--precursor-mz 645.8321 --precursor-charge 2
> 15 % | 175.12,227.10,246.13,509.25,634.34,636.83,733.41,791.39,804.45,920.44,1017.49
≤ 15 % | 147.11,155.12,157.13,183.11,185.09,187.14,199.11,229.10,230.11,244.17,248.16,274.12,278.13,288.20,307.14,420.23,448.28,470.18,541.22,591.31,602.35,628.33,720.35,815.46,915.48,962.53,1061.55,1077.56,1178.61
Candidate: QTEQAVADSLTK 0.99
Mods: none | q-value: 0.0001 | Precursor neutral mass: 1289.650 Da | Order not fixed by the main ion series: Q1-T2, E3-Q4, A7-D8, S9-L10
What each peak is:
m/z 147.11: y1+
m/z 230.11: b2+
m/z 248.16: y2+
m/z 448.28: y4+
m/z 470.18: b4-NH3+
m/z 541.22: b5-NH3+
m/z 634.34: y6+
m/z 636.83: precursor-H2O++
m/z 733.41: y7+
m/z 804.45: y8+
m/z 915.48: y9-NH3+
m/z 1061.55: y10+
Likely also present: ITDFNVTEKPK [z=2] - y2+ 244.17, y5+ 602.35, b7+ 791.39, y7+ 815.46, b8+ 920.44, y8+ 962.53, y9+ 1077.56, y10+ 1178.61

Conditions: The sample comes from Bombyx mori. Cryo-milled whole animals lysed in LDS/DTT, short NuPAGE gel run, in-gel trypsin digestion, C18 StageTips; 50 cm C18 nanoLC, Orbitrap Exploris 480, positive mode, top-20 DDA; MaxQuant LFQ. The sample: material: whole animal; time: pupa, day 3 post-pupation; stage: pupa. Enzyme used for proteolysis: trypsin. MS instrument: Orbitrap Exploris 480 | fragmentation: HCD.